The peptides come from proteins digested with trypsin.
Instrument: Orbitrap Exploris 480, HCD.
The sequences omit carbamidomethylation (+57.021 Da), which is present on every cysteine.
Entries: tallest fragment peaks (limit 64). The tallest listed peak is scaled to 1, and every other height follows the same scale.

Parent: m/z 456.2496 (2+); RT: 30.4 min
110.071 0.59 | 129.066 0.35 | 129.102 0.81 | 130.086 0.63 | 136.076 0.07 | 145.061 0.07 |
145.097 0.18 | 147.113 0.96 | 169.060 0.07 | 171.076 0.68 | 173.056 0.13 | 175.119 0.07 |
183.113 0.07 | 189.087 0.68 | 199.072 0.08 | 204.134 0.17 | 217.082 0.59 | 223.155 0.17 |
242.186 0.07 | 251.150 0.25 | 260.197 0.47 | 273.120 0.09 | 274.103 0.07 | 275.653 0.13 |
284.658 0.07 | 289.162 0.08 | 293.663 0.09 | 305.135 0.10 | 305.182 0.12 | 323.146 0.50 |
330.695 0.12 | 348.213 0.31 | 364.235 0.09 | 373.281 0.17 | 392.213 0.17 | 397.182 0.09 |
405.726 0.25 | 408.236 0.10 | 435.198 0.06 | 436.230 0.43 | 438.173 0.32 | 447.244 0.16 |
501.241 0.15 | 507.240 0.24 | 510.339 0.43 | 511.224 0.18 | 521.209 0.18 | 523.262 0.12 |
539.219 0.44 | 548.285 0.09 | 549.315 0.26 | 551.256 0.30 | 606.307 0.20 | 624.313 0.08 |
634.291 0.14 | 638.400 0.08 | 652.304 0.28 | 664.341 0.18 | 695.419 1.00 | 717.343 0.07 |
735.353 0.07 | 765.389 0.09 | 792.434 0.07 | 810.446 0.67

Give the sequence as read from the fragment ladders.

With a charge of 2+, the precursor at m/z 456.2496 amounts to 910.485 Da as a neutral molecule.

The y series goes from the C-terminus, and its starting value is water plus a proton (19.018):
y1 147.113: +128.095 = K
y2 260.197: +113.084 = L/I
y3 373.281: +113.084 = L/I
y4 510.339: +137.058 = H
y5 638.400: +128.061 = Q
y6 695.419: +57.019 = G
y7 810.446: +115.027 = D
From the last y ion to the intact peptide (MH+): 101.05 = T

The b series goes from the N-terminus, and its starting value is a proton (1.007):
b2 217.082: +216.075 = a gap that could be D + T, or E + S
b3 274.103: +57.021 = G
b5 539.219: +265.116 = a gap that could be H + Q
b6 652.304: +113.085 = L/I
b7 765.389: +113.085 = L/I
Difference between MH+ less water and the last b ion: 128.09 = K

So the match is TDGQHILK, and its mass works out to 910.487 Da. Caveat: nothing in these steps tells L from I.

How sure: 99%
Labelled peaks:
* 147.11 = y1+
* 260.20 = y2+
* 373.28 = y3+
* 510.34 = y4+
* 638.40 = y5+
* 695.42 = y6+
* 348.21 = y6++
* 810.45 = y7+
* 405.73 = y7++
* 217.08 = b2+
* 274.10 = b3+
* 539.22 = b5+
* 652.30 = b6+
* 765.39 = b7+
* 129.10 = y1-H2O+
* 130.09 = y1-NH3+
* 242.19 = y2-H2O+
* 792.43 = y7-H2O+
* 199.07 = b2-H2O+
* 521.21 = b5-H2O+
* 634.29 = b6-H2O+
* 189.09 = a2+
* 511.22 = a5+
* 624.31 = a6+
* 447.24 = precursor-H2O++
* 145.06 = internal-DG-CO
* 173.06 = internal-DG
* 223.16 = internal-HI-CO
* 251.15 = internal-HI
* 323.15 = internal-GQH
* 364.24 = internal-HIL
* 436.23 = internal-GQHI
* 438.17 = internal-DGQH
* 110.07 = Imm-H